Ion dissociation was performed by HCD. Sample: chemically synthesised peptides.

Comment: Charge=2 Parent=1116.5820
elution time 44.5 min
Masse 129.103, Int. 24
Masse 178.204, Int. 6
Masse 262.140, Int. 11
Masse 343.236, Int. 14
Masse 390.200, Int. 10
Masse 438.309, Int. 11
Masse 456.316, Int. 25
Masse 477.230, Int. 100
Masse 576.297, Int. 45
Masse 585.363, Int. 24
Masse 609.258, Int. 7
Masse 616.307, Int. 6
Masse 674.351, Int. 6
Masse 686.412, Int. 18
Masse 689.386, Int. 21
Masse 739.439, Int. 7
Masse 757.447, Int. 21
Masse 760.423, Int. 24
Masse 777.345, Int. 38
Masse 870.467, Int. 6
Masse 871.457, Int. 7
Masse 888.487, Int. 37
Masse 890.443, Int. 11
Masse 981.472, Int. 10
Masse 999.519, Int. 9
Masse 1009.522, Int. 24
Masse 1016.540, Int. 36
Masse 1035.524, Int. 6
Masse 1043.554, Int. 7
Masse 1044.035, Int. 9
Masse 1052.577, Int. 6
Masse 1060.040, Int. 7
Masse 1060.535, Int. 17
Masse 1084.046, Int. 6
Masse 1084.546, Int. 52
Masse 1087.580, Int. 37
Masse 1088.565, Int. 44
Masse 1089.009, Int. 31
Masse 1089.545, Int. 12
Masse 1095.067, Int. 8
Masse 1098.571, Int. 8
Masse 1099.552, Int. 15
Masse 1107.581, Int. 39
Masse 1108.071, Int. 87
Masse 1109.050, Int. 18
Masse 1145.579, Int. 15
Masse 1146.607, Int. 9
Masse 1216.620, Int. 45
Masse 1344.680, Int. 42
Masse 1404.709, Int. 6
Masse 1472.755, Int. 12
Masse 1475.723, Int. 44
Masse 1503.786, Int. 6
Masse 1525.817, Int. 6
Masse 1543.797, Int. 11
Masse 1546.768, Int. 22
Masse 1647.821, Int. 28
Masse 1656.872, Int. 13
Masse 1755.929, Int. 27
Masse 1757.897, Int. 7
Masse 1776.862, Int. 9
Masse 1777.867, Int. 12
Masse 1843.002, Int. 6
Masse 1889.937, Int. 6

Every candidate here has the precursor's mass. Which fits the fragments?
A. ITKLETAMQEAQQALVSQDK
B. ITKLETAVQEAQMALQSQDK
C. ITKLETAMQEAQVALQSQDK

A
b and y ion matches: 28 for A, 16 for B and 22 for C.

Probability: 99%
Labelled peaks: y4+ 477.230, precursor-NH3++ 1108.071, b11+ 1216.620, y5+ 576.297, y13+ 1475.723, b12+ 1344.680, precursor-H2O++ 1107.581, b8+ 888.487, y10+ 1087.580, b9+ 1016.540, y15+ 1647.821, b16+ 1755.929, b4+ 456.316, y18++ 1009.522, y1-H2O+ 129.103, b5+ 585.363, y7+ 760.423, y14+ 1546.768, y6+ 689.386, b7+ 757.447, b6+ 686.412, b10+ 1145.579, b3+ 343.236, b15+ 1656.872, y16+ 13C 1777.867, b13+ 1472.755, b4-H2O+ 438.309, b14+ 1543.797, y2+ 262.140, y3+ 390.200, y16+ 1776.862, b9-NH3+ 999.519, b8-NH3+ 871.457, y19++ 1060.040, b7-H2O+ 739.439, b8-H2O+ 870.467, y17+ 1889.937